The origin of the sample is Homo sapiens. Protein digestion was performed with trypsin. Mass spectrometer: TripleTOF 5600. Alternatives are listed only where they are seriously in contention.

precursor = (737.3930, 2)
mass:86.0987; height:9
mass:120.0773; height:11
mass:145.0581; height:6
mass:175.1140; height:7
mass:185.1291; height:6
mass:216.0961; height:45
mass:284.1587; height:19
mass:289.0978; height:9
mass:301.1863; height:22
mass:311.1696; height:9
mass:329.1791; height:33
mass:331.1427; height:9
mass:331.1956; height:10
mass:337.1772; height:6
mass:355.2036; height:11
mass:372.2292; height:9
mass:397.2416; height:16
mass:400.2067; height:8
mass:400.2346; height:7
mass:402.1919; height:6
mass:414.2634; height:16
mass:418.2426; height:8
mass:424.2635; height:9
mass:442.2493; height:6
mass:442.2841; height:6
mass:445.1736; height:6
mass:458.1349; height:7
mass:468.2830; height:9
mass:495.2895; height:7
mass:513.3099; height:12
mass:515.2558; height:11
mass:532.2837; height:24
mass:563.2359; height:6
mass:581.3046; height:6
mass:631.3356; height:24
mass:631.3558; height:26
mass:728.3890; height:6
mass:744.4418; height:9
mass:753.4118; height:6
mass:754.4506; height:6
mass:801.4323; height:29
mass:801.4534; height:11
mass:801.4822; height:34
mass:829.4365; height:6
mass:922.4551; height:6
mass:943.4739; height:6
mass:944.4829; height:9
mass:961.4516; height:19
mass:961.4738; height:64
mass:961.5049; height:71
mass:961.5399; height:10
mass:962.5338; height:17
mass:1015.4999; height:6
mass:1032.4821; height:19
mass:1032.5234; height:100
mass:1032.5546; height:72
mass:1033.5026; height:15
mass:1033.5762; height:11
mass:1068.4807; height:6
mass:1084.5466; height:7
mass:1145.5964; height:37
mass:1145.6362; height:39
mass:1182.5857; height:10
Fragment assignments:
418.2426 → y4
532.2837 → y5 +N
631.3558 → y6 +V
744.4418 → y7 +I
801.4534 → y8 +G
961.4738 → y9 +C[Carbamidomethyl]
1032.5234 → y10 +A
1145.5964 → y11 +L
145.0581 → b2 +SG
216.0961 → b3 +A
329.1791 → b4 +L
513.3099 → b6 +LA
400.2346 → y4-H2O
515.2558 → y5-NH3
943.4739 → y9-H2O
1015.4999 → y10-NH3
311.1696 → b4-H2O
424.2635 → b5-H2O
495.2895 → b6-H2O
1182.5857 → b13-H2O
301.1863 → a4
728.3890 → p-H2O 2+
185.1291 → AL internal
289.0978 → AC[Carbamidomethyl]G internal
331.1427 → C[Carbamidomethyl]GI internal
86.0987 → imm(L/I)
Hits:
  SGALLAC[Carbamidomethyl]GIVNSGVR (secure)
PTMs: carbamidomethylation on C7; Calculated mass: 1472.7769 Da; Mass error: -3.7 ppm; Share of listed intensity explained: 47%; Bonds covered: 10 of 14; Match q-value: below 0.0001; Protein: 26S proteasome non-ATPase regulatory subunit 2 (PSMD2, Q13200); Residues whose order the peaks leave open: S1-G2, S12-R15